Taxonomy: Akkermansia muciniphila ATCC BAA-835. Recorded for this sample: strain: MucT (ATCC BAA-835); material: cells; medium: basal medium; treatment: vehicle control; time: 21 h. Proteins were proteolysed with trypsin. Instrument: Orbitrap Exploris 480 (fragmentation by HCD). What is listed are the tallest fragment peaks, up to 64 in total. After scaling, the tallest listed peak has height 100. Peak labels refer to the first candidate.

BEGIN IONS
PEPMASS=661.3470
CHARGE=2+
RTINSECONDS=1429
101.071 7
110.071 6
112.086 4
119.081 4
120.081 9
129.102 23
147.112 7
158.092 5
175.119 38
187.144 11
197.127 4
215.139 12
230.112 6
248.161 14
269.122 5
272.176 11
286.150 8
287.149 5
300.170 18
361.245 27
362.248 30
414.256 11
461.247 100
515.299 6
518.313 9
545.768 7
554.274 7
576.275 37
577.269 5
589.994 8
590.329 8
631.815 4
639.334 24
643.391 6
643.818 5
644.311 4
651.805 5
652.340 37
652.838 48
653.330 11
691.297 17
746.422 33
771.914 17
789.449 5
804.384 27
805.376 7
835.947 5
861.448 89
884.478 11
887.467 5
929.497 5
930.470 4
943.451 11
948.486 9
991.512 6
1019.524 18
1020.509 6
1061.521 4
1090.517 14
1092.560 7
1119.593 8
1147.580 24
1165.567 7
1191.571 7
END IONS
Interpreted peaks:
101.071	Q immonium
112.086	R-NH3 immonium
120.081	F immonium
158.092	y1-NH3
175.119	y1
187.144	a2
197.127	b2-H2O
215.139	b2
286.150	y2-NH3
461.247	y4
518.313	b4
545.768	y9-NH3++
554.274	y9++
576.275	y5
652.340	p-H2O++
652.838	p-NH3++
691.297	y6
746.422	b6
804.384	y7
861.448	b7
930.470	b8-H2O
943.451	y8-NH3
948.486	b8
1019.524	b9
1090.517	y9-NH3
1147.580	b10
1191.571	y10-NH3
ID: LTFRLDDSAQR 0.99
Elemental formula: C56H92N18O19
Mass error: +0.6 ppm
Matched intensity: 63%
Bonds covered: 8 of 10
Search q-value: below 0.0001
Taxon: Akkermansia muciniphila
Measured neutral mass: 1320.679 Da
Residues whose order the peaks leave open: L1-T2, F3-R4